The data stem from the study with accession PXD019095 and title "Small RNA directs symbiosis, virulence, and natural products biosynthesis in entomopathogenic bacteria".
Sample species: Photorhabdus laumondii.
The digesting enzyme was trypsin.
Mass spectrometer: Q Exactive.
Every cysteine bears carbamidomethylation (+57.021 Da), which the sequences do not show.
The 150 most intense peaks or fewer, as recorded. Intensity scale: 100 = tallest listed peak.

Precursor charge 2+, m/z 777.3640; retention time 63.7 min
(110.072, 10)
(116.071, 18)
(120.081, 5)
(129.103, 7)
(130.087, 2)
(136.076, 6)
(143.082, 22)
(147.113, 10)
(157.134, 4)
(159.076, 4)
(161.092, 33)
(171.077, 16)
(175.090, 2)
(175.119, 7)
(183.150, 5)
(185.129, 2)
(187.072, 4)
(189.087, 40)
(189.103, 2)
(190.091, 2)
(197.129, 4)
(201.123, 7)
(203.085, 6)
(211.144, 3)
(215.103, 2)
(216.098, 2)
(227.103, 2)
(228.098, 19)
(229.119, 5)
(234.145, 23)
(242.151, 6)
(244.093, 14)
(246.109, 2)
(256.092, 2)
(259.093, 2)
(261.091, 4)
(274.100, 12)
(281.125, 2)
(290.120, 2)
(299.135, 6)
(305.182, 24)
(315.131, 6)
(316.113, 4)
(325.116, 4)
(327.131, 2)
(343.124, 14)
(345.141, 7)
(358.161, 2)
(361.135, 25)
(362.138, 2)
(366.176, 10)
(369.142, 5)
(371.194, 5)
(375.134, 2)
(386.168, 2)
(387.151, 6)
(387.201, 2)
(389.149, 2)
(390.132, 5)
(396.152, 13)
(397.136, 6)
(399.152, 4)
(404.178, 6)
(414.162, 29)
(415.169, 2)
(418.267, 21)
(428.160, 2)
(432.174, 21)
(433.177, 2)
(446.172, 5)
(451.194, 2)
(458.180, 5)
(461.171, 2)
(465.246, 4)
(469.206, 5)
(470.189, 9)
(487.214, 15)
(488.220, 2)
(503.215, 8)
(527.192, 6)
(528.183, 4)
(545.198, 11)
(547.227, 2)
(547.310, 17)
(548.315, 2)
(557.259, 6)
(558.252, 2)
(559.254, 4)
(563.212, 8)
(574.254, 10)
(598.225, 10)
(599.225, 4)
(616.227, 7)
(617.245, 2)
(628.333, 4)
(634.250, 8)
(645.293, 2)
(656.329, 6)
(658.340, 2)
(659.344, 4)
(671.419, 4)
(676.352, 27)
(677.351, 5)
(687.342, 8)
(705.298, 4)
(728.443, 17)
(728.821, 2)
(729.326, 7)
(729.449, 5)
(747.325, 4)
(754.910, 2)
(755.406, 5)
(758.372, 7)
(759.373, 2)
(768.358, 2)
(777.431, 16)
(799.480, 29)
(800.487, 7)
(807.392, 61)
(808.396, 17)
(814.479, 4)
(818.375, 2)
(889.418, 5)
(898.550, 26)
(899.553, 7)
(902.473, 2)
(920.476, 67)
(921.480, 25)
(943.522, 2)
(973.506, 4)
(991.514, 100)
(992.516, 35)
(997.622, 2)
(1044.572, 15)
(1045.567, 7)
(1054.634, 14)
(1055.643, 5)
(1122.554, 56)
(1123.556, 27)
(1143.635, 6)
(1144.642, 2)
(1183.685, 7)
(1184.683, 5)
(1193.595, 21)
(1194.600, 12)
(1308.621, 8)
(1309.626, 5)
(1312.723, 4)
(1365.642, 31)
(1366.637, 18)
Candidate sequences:
1) STGDAMALMEELASK: 99%
Molecular formula: C63H108N16O25S2
Calculated mass: 1552.7113 Da
Error: +1.4 ppm
Share of listed intensity explained: 64%
Backbone bonds with an ion: 13 of 14
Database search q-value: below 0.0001
Source protein: Efflux pump membrane transporter (GPY51_11160, A0A6L9JKQ3)
Position in protein: 838-852
Taxon: Photorhabdus laumondii
Measured neutral mass: 1552.713 Da
Fragment assignments:
y_1-H2O	129.103
y_1-NH3	130.087
y_1	147.113
internal-AL-CO	157.134
internal-TG	159.076
a_2	161.092
b_2-H2O	171.077
internal-AM-CO	175.090
internal-AL	185.129
internal-DA	187.072
b_2	189.087
b_2 isotope	190.091
internal-AM	203.085
b_3-H2O	228.098
y_2	234.145
internal-GDA	244.093
b_3	246.109
internal-TGD-H2O	256.092
internal-EE	259.093
internal-ME	261.091
internal-TGD	274.100
y_3	305.182
b_4-H2O	343.124
internal-TGDA	345.141
b_4	361.135
b_4 isotope	362.138
internal-GDAM	375.134
internal-AMAL	387.201
internal-DAMA	389.149
internal-MEE	390.132
a_5	404.178
b_5-H2O	414.162
b_5-H2O isotope	415.169
y_4	418.267
b_5	432.174
b_5 isotope	433.177
internal-LMEE	503.215
b_6-H2O	545.198
y_5	547.310
y_5 isotope	548.315
b_6	563.212
b_7	634.250
y_6-H2O	658.340
y_6	676.352
y_6 isotope	677.351
b_8-H2O	729.326
precursor-H2O^2	768.358
y_7	807.392
y_7 isotope	808.396
y_8-H2O	902.473
y_8	920.476
y_8 isotope	921.480
y_9-H2O	973.506
y_9	991.514
y_9 isotope	992.516
y_10	1122.554
y_10 isotope	1123.556
y_11	1193.595
y_11 isotope	1194.600
y_12	1308.621
y_12 isotope	1309.626
y_13	1365.642
y_13 isotope	1366.637
Likely co-fragmented peptide: AAVEEGVVAGGGVALVR (2+, m/z 777.44): b_2 143.082, y_1 175.119, b_3 242.151, b_4 371.194, b_6 557.259, b_7 656.329, y_7 671.419, y_8 728.443, y_9 799.480, y_10 898.550, y_11 997.622, y_12 1054.634, y_13 1183.685, y_14 1312.723